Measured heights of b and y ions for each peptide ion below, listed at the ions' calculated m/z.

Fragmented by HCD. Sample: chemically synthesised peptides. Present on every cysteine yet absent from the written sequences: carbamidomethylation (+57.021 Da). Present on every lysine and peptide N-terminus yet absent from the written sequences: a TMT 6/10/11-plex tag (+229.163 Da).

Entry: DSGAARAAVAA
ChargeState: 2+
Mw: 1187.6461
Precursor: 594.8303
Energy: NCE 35
mz: [161.092,260.160,345.197,394.217,429.735,432.229,465.254,489.251,514.788,550.307,558.336,560.288,629.373,631.325,700.410,757.432,844.464,1028.569]
RelativeIntensity: [291,42,680,527,97,139,389,83,694,638,83,319,55,180,55,222,999,55]
annotation: ["y2","y3","b1","b6^2+","b7^2+","b2","b8^2+","b3","b9^2+","b10^2+","y6","b4","y7","b5","y8","y9","y10","b9"]

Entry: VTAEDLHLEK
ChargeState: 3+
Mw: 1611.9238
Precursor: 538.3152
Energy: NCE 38
mz: [329.239,376.276,378.234,430.286,434.776,492.290,498.272,501.323,505.318,554.814,618.402,630.366,642.854,745.393,755.461,858.477]
RelativeIntensity: [110,290,420,70,100,10,150,90,679,30,789,110,20,999,90,400]
annotation: ["b1","y1","y4^2+","b2","y5^2+","y6^2+","b7^2+","b3","y2","b8^2+","y3","b4","y9^2+","b5","y4","b6"]

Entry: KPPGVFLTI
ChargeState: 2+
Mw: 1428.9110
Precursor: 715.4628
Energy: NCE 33
mz: [132.102,233.150,346.234,419.781,469.315,542.850,587.428,599.392,649.915,684.481,746.445,838.555,843.497,937.624,1084.692,1197.776]
RelativeIntensity: [20,170,10,70,320,909,519,999,599,10,10,20,240,70,70,40]
annotation: ["y1","y2","y3","b4^2+","b5^2+","b6^2+","b1","b7^2+","b8^2+","b2","y7","b4","y8","b5","b6","b7"]